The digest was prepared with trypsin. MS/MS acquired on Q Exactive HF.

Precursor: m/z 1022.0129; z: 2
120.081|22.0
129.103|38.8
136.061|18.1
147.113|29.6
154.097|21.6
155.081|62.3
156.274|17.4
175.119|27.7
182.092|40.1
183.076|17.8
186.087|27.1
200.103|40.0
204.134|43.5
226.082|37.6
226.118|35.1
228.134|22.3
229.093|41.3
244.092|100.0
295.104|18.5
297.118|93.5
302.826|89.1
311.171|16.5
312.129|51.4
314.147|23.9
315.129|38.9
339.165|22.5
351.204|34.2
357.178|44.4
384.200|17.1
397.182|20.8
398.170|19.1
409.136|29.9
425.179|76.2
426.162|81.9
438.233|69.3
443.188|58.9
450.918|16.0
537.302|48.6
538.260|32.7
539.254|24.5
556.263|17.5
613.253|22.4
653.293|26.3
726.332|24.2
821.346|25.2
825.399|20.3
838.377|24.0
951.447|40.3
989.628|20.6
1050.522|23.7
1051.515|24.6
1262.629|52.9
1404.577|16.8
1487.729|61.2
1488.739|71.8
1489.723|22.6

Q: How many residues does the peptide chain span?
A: Residue count: 20.

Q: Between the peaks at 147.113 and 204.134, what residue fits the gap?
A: The spacing of 57.021 matches glycine (G), whose residue mass is 57.021.

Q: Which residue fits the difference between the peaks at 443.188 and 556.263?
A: The match is leucine or isoleucine (L/I): gap 113.075, residue mass 113.084.

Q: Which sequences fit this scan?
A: QANELPGAPSQDNAIVSFGK
P(correct): 0.99
Lower-ranked matches: none

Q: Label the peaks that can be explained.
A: 244.09 int(NE), 297.12 b3-NH3, 426.16 b4-NH3, 425.18 b4-H2O, 1488.74 y15 13C, 438.23 y4, 155.08 int(PG), 1487.73 y15, 443.19 b4, 1262.63 y12, 537.30 y5, 357.18 int(NEL), 204.13 y2, 182.09 b2-H2O, 200.10 b2, 315.13 int(ANE), 129.10 y1-H2O, 226.08 int(NE-H2O), 226.12 int(PGA), 351.20 y3, 538.26 b5-H2O, 147.11 y1, 186.09 int(AN), 539.25 b5-NH3, 314.15 b3, 339.17 int(NEL-H2O), 613.25 int(PSQDNA), 120.08 immonium F, 183.08 b2-NH3, 556.26 b5

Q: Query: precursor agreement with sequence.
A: We calculate m/z 1022.0107, so the error is +2.1 ppm.

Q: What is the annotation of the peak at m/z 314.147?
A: Peak at m/z 314.147, assigned b3: the first 3 residues (QAN), charge 1+.

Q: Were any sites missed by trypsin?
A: Missed cleavages: none.